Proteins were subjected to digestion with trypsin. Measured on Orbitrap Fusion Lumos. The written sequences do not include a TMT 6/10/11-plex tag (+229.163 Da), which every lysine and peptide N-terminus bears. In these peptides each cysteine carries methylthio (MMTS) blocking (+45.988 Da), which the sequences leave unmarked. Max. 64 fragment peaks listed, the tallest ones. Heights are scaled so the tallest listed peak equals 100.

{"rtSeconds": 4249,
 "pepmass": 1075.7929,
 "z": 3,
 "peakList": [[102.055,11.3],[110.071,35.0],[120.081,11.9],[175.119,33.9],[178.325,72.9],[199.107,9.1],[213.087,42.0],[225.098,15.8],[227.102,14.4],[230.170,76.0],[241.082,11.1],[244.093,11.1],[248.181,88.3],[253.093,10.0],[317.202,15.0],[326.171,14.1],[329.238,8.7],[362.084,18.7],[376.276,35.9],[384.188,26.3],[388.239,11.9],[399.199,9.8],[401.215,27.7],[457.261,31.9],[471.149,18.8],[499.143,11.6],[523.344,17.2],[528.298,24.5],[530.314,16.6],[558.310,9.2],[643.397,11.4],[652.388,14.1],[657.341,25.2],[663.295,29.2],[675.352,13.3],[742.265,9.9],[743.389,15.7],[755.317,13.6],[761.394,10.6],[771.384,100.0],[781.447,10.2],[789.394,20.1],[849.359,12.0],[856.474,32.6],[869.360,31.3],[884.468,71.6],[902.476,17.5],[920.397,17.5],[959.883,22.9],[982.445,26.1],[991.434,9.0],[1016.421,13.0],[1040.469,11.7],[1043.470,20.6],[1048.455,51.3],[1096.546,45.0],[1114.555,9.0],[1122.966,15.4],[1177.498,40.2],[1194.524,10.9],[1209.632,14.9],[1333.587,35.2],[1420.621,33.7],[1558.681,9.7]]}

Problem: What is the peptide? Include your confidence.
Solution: SAS[Phospho]AENIPDLPCDHSGVEGAAGELCPER [confident]

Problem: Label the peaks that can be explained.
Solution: 771.384 b6-H3PO4, 230.170 tag ion, 884.468 b7-H3PO4, 1048.455 y10, 1096.546 b9-H3PO4, 213.087 internal PD, 1177.498 y11, 1333.587 y13, 110.071 immonium H, 175.119 y1, 1420.621 y14, 457.261 b3-H3PO4, 869.360 b6, 663.295 y5, 401.215 y3, 384.188 y3-NH3, 982.445 b7, 657.341 b5-H3PO4, 528.298 b4-H3PO4, 959.883 y18++, 362.084 internal PCD, 920.397 y8, 225.098 internal HS, 317.202 b1, 1209.632 b10-H3PO4, 227.102 internal PE, 326.171 internal IPD, 755.317 b5, 1016.421 y19++, 849.359 y7, 388.239 b2, 1040.469 b18-H3PO4++, 499.143 internal PCDH, 102.055 immonium E, 244.093 internal EN, 1194.524 b9, 253.093 internal DH, 199.107 internal PE-CO, 991.434 y9

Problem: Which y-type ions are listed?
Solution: y1, y3, y5, y7, y8, y9, y10, y11, y13, y14, y18 and y19.